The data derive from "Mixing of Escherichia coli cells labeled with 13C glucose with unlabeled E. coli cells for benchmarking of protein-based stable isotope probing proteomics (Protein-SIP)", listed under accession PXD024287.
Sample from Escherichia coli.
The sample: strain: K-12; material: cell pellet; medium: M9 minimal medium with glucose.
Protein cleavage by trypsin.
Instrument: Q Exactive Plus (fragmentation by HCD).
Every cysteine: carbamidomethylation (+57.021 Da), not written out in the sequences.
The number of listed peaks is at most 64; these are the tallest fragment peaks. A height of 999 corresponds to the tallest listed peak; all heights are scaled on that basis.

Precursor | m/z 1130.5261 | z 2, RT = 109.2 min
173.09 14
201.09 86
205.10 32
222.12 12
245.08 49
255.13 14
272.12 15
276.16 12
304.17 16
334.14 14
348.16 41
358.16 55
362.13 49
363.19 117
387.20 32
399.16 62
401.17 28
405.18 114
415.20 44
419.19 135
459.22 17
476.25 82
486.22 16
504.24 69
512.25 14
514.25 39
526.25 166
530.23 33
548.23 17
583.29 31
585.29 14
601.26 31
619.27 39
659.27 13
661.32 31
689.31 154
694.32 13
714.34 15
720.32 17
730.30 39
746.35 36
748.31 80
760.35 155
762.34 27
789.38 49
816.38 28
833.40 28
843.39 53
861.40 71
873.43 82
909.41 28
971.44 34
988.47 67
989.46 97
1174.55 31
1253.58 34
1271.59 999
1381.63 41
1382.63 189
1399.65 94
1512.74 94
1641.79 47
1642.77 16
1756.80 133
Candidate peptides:
1. AEFGVDELQPWDIAYYSEK - 99%
Mods: none | Chemical formula: C105H146N22O34 | Monoisotopic mass: 2259.0372 Da | Precursor mass error: +0.2 ppm | Matched intensity: 89% | Bonds covered: 16 of 18 | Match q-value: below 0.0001 | Organism: Escherichia coli | Measured neutral mass: 2259.038 Da | Residues whose order the peaks leave open: A1-E2, E18-K19
Peak identities: 276.16 [y2] | 363.19 [y3] | 526.25 [y4] | 689.31 [y5] | 760.35 [y6] | 873.43 [y7] | 988.47 [y8] | 1174.55 [y9] | 1271.59 [y10] | 1399.65 [y11] | 1512.74 [y12] | 1641.79 [y13] | 1756.80 [y14] | 201.09 [b2] | 348.16 [b3] | 405.18 [b4] | 504.24 [b5] | 619.27 [b6] | 748.31 [b7] | 861.40 [b8] | 989.46 [b9] | 1253.58 [y10-H2O] | 1381.63 [y11-H2O] | 1382.63 [y11-NH3] | 601.26 [b6-H2O] | 730.30 [b7-H2O] | 843.39 [b8-H2O] | 971.44 [b9-H2O] | 173.09 [a2] | 476.25 [a5] | 720.32 [a7] | 833.40 [a8] | 205.10 [internal FG] | 245.08 [internal DE] | 272.12 [internal GVD] | 304.17 [internal FGV] | 334.14 [internal EFG] | 358.16 [internal DEL] | 399.16 [internal PWD] | 401.17 [internal GVDE] | 415.20 [internal WDI] | 419.19 [internal FGVD] | 512.25 [internal PWDI] | 583.29 [internal PWDIA] | 746.35 [internal PWDIAY]